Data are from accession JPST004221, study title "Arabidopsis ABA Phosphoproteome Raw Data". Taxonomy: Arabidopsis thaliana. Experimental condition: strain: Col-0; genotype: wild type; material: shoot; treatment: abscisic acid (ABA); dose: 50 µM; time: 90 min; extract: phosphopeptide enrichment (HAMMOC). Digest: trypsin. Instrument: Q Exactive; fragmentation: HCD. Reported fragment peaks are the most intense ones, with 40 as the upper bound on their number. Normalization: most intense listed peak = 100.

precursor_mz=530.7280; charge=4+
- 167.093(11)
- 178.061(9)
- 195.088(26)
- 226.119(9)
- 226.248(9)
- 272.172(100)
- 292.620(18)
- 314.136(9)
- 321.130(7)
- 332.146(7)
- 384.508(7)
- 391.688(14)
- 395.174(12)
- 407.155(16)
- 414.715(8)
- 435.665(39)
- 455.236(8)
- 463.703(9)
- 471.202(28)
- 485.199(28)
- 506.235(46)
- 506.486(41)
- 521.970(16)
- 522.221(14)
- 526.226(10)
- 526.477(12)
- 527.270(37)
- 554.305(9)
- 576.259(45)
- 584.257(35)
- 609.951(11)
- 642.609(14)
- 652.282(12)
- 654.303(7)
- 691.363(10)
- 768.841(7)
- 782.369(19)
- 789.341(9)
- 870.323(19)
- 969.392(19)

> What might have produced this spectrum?
GHHHDGGDGVPQHHVNS(+79.97)PR
Match confidence: confident, 99%
Alternative assignments: none

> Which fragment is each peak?
272.172: y2 +PR
652.282: y5 +VNS(+79.97)
789.341: y6 +H
395.174: y6++
463.703: y7++ +H
576.259: y9++ +PQ
384.508: y9+++
654.303: y11++ +GV
768.841: y14++ +GGD
642.609: y17+++ +HHD
195.088: b2 +GH
332.146: b3 +H
292.620: b5++ +HD
321.130: b6++ +G
407.155: b8++ +GD
870.323: b9 +G
435.665: b9++
969.392: b10 +V
485.199: b10++
455.236: y4-H3PO4
554.305: y5-H3PO4
691.363: y6-H3PO4
414.715: y7-H3PO4++
527.270: y9-H3PO4++
314.136: b3-H2O
167.093: a2
506.235: p-H3PO4++++
526.226: p-H2O++++
526.477: p-NH3++++
226.119: int PQ
506.486: p-H3PO4++++ isotope

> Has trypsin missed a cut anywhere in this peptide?
Zero missed sites.

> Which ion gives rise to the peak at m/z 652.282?
You are looking at y5 at m/z 652.282, which corresponds to the last 5 residues (VNSPR), charge 1+.

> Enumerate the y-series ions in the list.
y2, y5, y6, y7, y9, y11, y14 and y17.